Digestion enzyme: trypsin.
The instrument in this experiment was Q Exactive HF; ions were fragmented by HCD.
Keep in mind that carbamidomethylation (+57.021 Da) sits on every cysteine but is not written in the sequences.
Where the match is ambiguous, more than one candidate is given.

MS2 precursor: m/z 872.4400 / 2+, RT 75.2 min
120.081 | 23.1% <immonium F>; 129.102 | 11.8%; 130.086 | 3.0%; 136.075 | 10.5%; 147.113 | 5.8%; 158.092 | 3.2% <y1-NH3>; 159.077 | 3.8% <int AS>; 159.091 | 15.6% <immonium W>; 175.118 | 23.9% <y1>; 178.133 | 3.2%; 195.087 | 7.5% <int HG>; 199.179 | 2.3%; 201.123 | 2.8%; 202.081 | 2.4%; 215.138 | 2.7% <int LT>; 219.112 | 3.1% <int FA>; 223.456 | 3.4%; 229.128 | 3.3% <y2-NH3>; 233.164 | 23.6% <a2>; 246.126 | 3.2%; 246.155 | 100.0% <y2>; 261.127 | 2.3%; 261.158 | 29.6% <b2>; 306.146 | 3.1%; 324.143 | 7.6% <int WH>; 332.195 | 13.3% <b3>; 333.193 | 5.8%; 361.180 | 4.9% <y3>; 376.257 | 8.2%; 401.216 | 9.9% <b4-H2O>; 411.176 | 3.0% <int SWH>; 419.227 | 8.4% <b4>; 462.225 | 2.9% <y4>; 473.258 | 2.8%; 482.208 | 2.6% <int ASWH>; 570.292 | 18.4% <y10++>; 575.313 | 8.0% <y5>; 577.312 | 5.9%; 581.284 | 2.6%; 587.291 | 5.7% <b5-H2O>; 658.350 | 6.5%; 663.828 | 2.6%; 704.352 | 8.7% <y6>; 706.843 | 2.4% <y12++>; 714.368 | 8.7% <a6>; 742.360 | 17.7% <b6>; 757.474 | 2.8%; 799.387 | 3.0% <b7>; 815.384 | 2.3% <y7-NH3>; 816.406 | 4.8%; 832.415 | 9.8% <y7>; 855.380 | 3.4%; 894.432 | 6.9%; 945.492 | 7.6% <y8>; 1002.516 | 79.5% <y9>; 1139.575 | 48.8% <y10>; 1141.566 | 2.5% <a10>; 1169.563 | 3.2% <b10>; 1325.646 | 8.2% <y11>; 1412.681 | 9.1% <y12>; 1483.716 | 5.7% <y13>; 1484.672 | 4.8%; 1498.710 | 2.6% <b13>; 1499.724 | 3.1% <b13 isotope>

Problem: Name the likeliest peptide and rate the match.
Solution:
- LFASWHGLQELTDAR, 0.99

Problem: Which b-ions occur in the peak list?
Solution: b2, b3, b4, b6, b7, b10 and b13.